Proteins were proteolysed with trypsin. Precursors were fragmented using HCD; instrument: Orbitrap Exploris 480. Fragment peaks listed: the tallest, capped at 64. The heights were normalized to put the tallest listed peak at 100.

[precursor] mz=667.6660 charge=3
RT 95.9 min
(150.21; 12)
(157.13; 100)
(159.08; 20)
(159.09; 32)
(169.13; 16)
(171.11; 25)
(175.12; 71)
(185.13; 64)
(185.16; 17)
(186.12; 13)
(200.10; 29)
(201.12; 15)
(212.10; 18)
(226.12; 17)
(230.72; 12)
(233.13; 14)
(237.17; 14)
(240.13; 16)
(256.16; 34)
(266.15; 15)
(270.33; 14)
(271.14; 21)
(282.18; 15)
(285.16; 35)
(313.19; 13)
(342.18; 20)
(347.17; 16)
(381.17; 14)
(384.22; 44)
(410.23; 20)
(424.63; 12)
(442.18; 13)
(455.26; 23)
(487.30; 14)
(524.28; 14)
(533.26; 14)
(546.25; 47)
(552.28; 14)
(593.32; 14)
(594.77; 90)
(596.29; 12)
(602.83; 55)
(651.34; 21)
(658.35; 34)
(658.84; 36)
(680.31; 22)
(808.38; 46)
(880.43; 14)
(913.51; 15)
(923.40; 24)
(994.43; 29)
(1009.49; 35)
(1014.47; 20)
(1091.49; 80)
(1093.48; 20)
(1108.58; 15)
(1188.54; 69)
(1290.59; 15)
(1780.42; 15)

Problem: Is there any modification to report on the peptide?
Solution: No, nothing to report.

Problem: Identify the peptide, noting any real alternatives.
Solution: ALAAGAASVTPPADQFWGDR
Est. probability: 0.99
Other contenders: none

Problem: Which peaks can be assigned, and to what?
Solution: [(157.13, "a2"), (159.08, "int. AS"), (159.09, "immonium W"), (175.12, "y1"), (185.13, "b2"), (200.10, "int. AAG"), (201.12, "int. VT"), (256.16, "b3"), (271.14, "int. AAGA"), (313.19, "int. LAAG"), (347.17, "y3"), (381.17, "int. PPAD"), (384.22, "b5"), (455.26, "b6"), (533.26, "y4"), (546.25, "y9(2+)"), (594.77, "y10(2+)"), (680.31, "y5"), (808.38, "y6"), (923.40, "y7"), (994.43, "y8"), (1091.49, "y9"), (1188.54, "y10")]

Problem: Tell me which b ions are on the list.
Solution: b2, b3, b5 and b6.